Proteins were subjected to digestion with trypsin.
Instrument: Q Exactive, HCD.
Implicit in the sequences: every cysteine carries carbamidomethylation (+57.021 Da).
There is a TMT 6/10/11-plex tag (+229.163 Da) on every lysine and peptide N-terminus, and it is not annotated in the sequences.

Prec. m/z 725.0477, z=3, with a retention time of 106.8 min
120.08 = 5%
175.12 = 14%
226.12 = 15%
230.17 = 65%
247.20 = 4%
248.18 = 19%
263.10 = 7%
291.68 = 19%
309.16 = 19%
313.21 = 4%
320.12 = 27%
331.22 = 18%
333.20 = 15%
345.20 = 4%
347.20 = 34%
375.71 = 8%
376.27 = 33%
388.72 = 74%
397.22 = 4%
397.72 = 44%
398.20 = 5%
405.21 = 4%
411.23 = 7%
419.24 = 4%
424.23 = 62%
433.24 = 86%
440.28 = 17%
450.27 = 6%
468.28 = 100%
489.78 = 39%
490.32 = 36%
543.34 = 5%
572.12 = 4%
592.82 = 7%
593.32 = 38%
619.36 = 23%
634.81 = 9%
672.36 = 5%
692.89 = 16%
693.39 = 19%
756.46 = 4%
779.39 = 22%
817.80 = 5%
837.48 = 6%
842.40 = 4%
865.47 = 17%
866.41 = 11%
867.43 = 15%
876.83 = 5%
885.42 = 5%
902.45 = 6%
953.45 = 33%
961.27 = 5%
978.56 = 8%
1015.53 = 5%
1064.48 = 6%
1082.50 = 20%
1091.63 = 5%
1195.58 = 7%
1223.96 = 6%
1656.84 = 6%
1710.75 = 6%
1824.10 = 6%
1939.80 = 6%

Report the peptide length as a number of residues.
Its length is 15 residues.

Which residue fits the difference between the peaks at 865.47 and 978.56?
Between the peaks lies a gap of 113.09, matching leucine or isoleucine (L/I), for which the residue mass is 113.08.

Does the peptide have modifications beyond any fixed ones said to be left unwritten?
No, none.

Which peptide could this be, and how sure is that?
1. THPQTALLESSCENK, very high

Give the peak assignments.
[(226.12, "PQ internal"), (230.17, "intact tag"), (331.22, "b(1)"), (347.20, "b(4)^2+"), (376.27, "y(1)"), (388.72, "b(5)-18^2+"), (397.72, "b(5)^2+"), (398.20, "PQTA internal"), (424.23, "b(6)-18^2+"), (433.24, "b(6)^2+"), (440.28, "a(2)"), (450.27, "b(2)-18"), (468.28, "b(2)"), (489.78, "b(7)^2+"), (490.32, "y(2)"), (619.36, "y(3)"), (693.39, "b(4)"), (779.39, "y(4)"), (837.48, "a(6)"), (865.47, "b(6)"), (866.41, "y(5)"), (953.45, "y(6)"), (978.56, "b(7)"), (1064.48, "y(7)-18"), (1082.50, "y(7)"), (1091.63, "b(8)"), (1195.58, "y(8)")]